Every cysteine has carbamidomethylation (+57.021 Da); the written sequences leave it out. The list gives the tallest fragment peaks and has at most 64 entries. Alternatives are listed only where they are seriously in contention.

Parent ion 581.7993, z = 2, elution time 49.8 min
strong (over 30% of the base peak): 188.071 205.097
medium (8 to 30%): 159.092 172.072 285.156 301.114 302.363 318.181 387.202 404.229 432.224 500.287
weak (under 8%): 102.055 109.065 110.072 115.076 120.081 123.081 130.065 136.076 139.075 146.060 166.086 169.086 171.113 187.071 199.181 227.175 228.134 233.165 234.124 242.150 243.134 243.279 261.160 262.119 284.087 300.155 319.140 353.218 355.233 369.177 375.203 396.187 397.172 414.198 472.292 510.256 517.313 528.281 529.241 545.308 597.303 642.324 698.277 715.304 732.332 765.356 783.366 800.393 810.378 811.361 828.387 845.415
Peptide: LGNFINGELW - 0.99
Monoisotopic mass: 1161.5819 Da
Precursor error: +1.9 ppm
Intensity explained: 45%
Bond coverage: 6 of 9
Neutral mass: 1161.584 Da
Order not shown by the fragments: L1-G2, N6-E8
Identified fragments: y1 (205.097) | y2 (318.181) | b2 (171.113) | b3 (285.156) | b4 (432.224) | b5 (545.308) | b8 (845.415) | b5-NH3 (528.281) | b6-NH3 (642.324) | b8-NH3 (828.387) | a4 (404.229) | a5 (517.313) | int GEL (300.155) | int NGE (301.114) | int GNF (319.140) | int NFI (375.203) | int INGE (414.198) | imm. E (102.055) | imm. F (120.081) | imm. W (159.092)

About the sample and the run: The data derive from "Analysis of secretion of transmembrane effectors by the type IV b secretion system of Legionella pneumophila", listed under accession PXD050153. The sample under study is from Legionella pneumophila. The digest was prepared with trypsin. The instrument was Q Exactive, and the fragmentation method was HCD.